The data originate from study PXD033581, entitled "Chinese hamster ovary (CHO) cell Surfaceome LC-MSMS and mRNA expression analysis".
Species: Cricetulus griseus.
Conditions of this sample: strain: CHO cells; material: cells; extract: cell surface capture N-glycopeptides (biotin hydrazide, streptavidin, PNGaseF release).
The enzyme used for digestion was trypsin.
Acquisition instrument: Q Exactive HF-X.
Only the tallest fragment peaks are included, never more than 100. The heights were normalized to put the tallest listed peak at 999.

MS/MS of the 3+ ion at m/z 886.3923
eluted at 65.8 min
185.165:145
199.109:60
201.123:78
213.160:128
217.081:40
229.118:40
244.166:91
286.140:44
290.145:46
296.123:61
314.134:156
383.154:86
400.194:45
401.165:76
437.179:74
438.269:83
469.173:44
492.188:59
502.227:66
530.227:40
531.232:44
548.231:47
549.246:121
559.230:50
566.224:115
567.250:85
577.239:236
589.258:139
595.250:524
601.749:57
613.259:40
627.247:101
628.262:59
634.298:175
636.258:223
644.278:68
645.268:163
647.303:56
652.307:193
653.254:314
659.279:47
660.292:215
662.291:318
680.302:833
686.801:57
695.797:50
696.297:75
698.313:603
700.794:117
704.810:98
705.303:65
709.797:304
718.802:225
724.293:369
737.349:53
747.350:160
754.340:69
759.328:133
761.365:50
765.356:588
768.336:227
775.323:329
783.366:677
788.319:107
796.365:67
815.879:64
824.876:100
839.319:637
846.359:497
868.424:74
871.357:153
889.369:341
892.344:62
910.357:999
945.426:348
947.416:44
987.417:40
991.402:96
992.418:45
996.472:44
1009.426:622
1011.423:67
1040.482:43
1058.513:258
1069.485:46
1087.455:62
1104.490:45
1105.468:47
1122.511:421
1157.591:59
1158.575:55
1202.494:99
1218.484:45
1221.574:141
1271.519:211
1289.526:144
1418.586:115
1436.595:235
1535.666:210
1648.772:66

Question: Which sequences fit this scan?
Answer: YVHDGSETPTDSFVLVAN[Deamidated]ASEM[Oxidation]DR (high)

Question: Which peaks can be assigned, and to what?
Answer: 290.145 (y2), 437.179 (y3), 566.224 (y4), 653.254 (y5), 724.293 (y6), 839.319 (y7), 910.357 (y8), 1009.426 (y9), 1122.511 (y10), 1221.574 (y11), 400.194 (b3), 659.279 (b6), 788.319 (b7), 889.369 (b8), 1202.494 (b11), 601.749 (b11++), 1289.526 (b12), 645.268 (b12++), 1436.595 (b13), 718.802 (b13++), 1535.666 (b14), 768.336 (b14++), 824.876 (b15++), 502.227 (y4-CH4SO), 589.258 (y5-CH4SO), 660.292 (y6-CH4SO), 775.323 (y7-CH4SO), 846.359 (y8-CH4SO), 892.344 (y8-H2O), 945.426 (y9-CH4SO), 1058.513 (y10-CH4SO), 1104.490 (y10-H2O), 871.357 (b8-H2O), 1271.519 (b12-H2O), 636.258 (b12-H2O++), 1418.586 (b13-H2O), 709.797 (b13-H2O++), 759.328 (b14-H2O++), 815.879 (b15-H2O++), 185.165 (internal VL-CO), 199.109 (internal TP), 213.160 (internal VL), 217.081 (internal SE), 286.140 (internal VAN[Deamidated]), 296.123 (internal PTD-H2O), 314.134 (internal PTD), 401.165 (internal PTDS), 548.231 (internal PTDSF), 647.303 (internal PTDSFV)

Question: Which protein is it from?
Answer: Chondroitin sulfate proteoglycan 4 (Cspg4, A0A9J7JMH9), residues 1433 to 1456 (other genes whose proteins hold it: 1).

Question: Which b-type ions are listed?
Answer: b3, b6, b7, b8, b11, b12, b13, b14 and b15.

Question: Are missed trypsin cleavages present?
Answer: The peptide contains none.